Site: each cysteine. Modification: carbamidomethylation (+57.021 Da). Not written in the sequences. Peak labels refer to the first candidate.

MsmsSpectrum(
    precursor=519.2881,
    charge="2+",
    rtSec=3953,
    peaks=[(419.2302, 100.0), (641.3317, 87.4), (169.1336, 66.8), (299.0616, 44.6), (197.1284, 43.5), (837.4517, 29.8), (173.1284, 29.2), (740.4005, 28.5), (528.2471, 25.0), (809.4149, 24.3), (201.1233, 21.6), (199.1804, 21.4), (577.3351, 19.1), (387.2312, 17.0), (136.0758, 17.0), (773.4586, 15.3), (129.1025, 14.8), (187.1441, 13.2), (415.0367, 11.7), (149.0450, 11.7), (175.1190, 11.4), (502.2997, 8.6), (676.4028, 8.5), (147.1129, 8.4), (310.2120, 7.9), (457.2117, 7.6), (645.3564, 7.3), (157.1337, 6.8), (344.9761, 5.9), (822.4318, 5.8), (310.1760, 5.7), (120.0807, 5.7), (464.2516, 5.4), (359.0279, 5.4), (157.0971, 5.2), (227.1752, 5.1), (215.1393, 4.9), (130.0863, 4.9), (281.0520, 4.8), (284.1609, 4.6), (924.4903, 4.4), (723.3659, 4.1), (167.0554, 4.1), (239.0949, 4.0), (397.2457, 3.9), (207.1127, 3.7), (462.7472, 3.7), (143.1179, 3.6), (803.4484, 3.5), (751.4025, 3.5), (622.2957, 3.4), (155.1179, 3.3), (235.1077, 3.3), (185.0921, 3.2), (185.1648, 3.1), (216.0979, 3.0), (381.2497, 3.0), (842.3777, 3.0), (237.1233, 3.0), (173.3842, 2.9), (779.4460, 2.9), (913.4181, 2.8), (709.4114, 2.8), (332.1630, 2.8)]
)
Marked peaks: y1+ 147.1129; y2+ 310.1760; y3+ 457.2117; y4+ 528.2471; y5+ 641.3317; y6+ 740.4005; y7+ 837.4517; y7++ 419.2302; y8+ 924.4903; y8++ 462.7472; b2+ 201.1233; b4+ 397.2457; y1-H2O+ 129.1025; y1-NH3+ 130.0863; y4-CH4SO+ 464.2516; y5-CH4SO+ 577.3351; y6-CH4SO+ 676.4028; y7-CH4SO+ 773.4586; y7-CH4SO++ 387.2312; a2+ 173.1284; internal SP-CO 157.0971; internal PV-CO 169.1336; internal SP 185.0921; internal PV 197.1284; internal SPV 284.1609; internal PVL 310.2120; internal LAM(+15.99) 332.1630; internal PVLA 381.2497; imm Y 136.0758
Interpretation: LSPVLAM(+15.99)YK
Confidence in the match: 0.99
Also possible: none
Elemental formula: C48H80N10O13S; Calculated mass: 1036.5627 Da; Intensity explained: 70%; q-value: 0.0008; Observed mass: 1036.562 Da; Order taken from the database: none

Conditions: Label-free metaproteomics of stool microbes from healthy volunteers and ulcerative colitis patients, run in parallel with 16S rRNA sequencing, to find proteins differing between the groups. A subset of samples was also enriched with a biotinylated fluorophosphonate probe to profile active serine hydrolases. The peptides come from proteins digested with trypsin. MS instrument: Orbitrap Fusion | fragmentation: HCD.